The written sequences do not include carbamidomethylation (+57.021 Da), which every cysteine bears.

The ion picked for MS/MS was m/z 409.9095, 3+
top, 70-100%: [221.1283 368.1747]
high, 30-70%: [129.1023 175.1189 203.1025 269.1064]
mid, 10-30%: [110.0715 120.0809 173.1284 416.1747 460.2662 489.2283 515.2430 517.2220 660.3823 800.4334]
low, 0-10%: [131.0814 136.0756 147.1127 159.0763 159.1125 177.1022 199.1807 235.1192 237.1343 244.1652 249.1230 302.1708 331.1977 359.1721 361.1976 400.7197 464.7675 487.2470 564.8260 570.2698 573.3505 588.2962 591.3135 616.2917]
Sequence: VSLKPQMLSPK
P(correct): 90%
Modifications: none; Elemental formula: C55H98N14O15S; Precursor error: +0.8 ppm; Bonds covered: 6 of 10; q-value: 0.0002; Protein match: Translation initiation factor RLI1 (A0A0F7SG42); Residues: 411-421; Taxon: Phaffia rhodozyma; Stretches of unproven order: S2-L3, P5-L8
Annotated peaks: 129.1023 y1-H2O, 147.1127 y1, 159.1125 a2, 244.1652 y2, 331.1977 y3, 400.7197 y7(2+), 464.7675 y8(2+), 564.8260 y10(2+), 800.4334 y7

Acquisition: The analysed material came from Phaffia rhodozyma. Sample details: strain: CBS 6938; genotype: wild type; material: cells; time: 12 h culture; extract: K-ε-GG ubiquitin remnant peptide enrichment. The digest was prepared with trypsin. Acquired on Q Exactive HF-X with HCD.